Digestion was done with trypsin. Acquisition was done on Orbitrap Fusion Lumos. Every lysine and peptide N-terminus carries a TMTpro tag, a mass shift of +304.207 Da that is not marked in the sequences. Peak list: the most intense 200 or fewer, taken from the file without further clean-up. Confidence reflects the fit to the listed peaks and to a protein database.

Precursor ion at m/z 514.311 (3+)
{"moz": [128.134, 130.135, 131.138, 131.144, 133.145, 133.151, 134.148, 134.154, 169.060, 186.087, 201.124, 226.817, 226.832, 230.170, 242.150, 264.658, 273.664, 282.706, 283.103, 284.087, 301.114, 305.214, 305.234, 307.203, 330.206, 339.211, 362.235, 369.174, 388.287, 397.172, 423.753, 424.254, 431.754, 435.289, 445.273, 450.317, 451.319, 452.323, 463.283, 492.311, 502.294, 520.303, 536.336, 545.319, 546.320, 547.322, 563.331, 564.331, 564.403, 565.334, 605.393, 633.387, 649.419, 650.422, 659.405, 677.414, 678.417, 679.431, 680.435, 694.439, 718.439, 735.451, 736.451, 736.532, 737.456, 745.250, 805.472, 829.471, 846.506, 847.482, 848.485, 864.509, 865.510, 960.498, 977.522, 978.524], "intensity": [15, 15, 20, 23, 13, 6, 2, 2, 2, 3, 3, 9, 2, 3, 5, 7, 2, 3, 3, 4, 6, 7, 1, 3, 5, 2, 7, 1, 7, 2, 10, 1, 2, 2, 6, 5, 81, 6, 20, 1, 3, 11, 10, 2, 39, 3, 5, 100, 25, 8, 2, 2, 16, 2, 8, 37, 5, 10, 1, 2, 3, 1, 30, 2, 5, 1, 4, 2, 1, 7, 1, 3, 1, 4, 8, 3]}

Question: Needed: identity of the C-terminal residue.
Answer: Lysine (K).

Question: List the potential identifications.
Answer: GTTLQGDLK (very high)

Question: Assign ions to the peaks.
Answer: reporter ion 128.134, reporter ion 130.135, reporter ion 131.138, reporter ion 131.144, reporter ion 133.145, reporter ion 133.151, reporter ion 134.148, reporter ion 134.154, int QG 186.087, int LQ 242.150, y2^2+ 282.706, int QGD 301.114, tag ion 305.214, b1 362.235, y5-18^2+ 423.753, y5-18^2+ 13C 424.254, a2 435.289, b2-18 445.273, y1 451.319, y1 13C 452.323, b2 463.283, a3 536.336, b3-18 546.320, b3-18 13C 547.322, b3 564.331, y2 564.403, b3 13C 565.334, a4 649.419, a4 13C 650.422, b4-18 659.405, b4 677.414, b4 13C 678.417, y3 679.431, y3 13C 680.435, y4-18 718.439, y4 736.451, y4 13C 737.456, b5 805.472, y5-18 846.506, y5-17 847.482, y5-17 13C 848.485, y5 864.509, y5 13C 865.510, b7-17 960.498, b7 977.522, b7 13C 978.524

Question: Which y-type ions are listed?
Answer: y1, y2, y3, y4 and y5.